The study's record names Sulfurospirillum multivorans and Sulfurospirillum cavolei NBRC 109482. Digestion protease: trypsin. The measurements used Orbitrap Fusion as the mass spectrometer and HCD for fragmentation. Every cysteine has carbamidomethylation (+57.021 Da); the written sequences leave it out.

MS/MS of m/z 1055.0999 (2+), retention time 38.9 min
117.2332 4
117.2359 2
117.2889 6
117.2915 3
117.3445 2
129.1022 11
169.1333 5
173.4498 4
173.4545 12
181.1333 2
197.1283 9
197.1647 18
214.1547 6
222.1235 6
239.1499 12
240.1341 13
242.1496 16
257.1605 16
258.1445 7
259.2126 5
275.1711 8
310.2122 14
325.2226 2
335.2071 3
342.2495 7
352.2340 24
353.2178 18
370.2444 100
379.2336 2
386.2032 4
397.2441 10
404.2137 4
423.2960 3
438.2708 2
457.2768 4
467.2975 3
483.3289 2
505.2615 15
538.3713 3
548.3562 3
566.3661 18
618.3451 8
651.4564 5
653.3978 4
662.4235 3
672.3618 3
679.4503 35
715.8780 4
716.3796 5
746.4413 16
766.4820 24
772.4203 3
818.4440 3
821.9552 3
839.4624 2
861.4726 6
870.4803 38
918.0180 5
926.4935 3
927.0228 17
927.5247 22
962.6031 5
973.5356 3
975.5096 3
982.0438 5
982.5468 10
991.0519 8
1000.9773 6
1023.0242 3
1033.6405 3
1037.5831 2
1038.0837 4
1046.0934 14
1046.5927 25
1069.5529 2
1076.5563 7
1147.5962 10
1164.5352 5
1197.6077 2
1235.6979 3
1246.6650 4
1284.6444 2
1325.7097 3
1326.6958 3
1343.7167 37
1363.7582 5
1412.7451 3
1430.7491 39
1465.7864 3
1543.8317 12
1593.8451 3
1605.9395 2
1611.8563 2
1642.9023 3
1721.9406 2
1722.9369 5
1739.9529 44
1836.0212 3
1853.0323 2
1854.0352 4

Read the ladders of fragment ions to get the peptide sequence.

Precursor m/z = 1055.0999, charge = 2+, neutral mass = 2108.185 Da.

The y series goes from the C-terminus, and its starting value is water plus a proton (19.018):
y2 275.1711: +256.1533 = perhaps K + Q (order unknown)
y3 404.2137: +129.0426 = E
y4 505.2615: +101.0478 = T
y5 618.3451: +113.0836 = L/I
y6 746.4413: +128.0962 = K
y7 861.4726: +115.0313 = D
y8 975.5096: +114.0370 = N
y9 1076.5563: +101.0467 = T
y10 1147.5962: +71.0399 = A
y11 1246.6650: +99.0688 = V
y12 1343.7167: +97.0517 = P
y13 1430.7491: +87.0324 = S
y14 1543.8317: +113.0826 = L/I
y15 1642.9023: +99.0706 = V
y16 1739.9529: +97.0506 = P
y17 1853.0323: +113.0794 = L/I
Between the last y ion and the whole peptide (MH+): 256.16 = perhaps K + Q (order unknown)

Beginning at a proton (1.007), read the b ions from the N-terminus:
b2 257.1605: +256.1532 = perhaps K + Q (order unknown)
b3 370.2444: +113.0839 = L/I
b4 467.2975: +97.0531 = P
b5 566.3661: +99.0686 = V
b6 679.4503: +113.0842 = L/I
b7 766.4820: +87.0317 = S
b9 962.6031: +196.1211 = perhaps P + V (order unknown)
b10 1033.6405: +71.0374 = A
b? 1363.7582: +330.1177 = an unread stretch

Result: <gap 256.1532>LPVLSPVATNDKLTE<gap 256.1533>, incomplete where a mass is shown. L = Leu or Ile.

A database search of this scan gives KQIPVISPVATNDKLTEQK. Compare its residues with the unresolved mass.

- KQ: calculated 256.154, observed 256.1532
- QK: calculated 256.154, observed 256.1533
The peptide's calculated mass is 2108.184 Da.

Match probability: 99%
Fragment annotation: y2 (275.1711), y3 (404.2137), y4 (505.2615), y5 (618.3451), y6 (746.4413), y7 (861.4726), y8 (975.5096), y9 (1076.5563), y10 (1147.5962), y11 (1246.6650), y12 (1343.7167), y12^2 (672.3618), y13 (1430.7491), y13^2 (715.8780), y14 (1543.8317), y14^2 (772.4203), y15 (1642.9023), y15^2 (821.9552), y16 (1739.9529), y16^2 (870.4803), y17 (1853.0323), y17^2 (927.0228), y18^2 (991.0519), b2 (257.1605), b3 (370.2444), b4 (467.2975), b5 (566.3661), b6 (679.4503), b7 (766.4820), b9 (962.6031), b10 (1033.6405), b13 (1363.7582), b17^2 (918.0180), b18^2 (982.0438), y1-H2O (129.1022), y2-NH3 (258.1445), y3-H2O (386.2032), y12-H2O (1325.7097), y12-NH3 (1326.6958), y13-H2O (1412.7451), y16-H2O (1721.9406), y16-NH3 (1722.9369), y17-NH3 (1836.0212), y18-NH3^2 (982.5468), b2-H2O (239.1499), b2-NH3 (240.1341), b3-H2O (352.2340), b3-NH3 (353.2178), b5-H2O (548.3562), b6-NH3 (662.4235), b18-NH3^2 (973.5356), a3 (342.2495), a5 (538.3713), a6 (651.4564), precursor-H2O^2 (1046.0934), precursor-NH3^2 (1046.5927), int(PV-CO) (169.1333), int(PV) (197.1283), int(QI-CO) (214.1547), int(QI) (242.1496), int(IPV) (310.2122), int(PVIS) (397.2441), int(IPVI) (423.2960), int(QIPV) (438.2708), y13^2 isotope (716.3796), y17^2 isotope (927.5247), y17 isotope (1854.0352)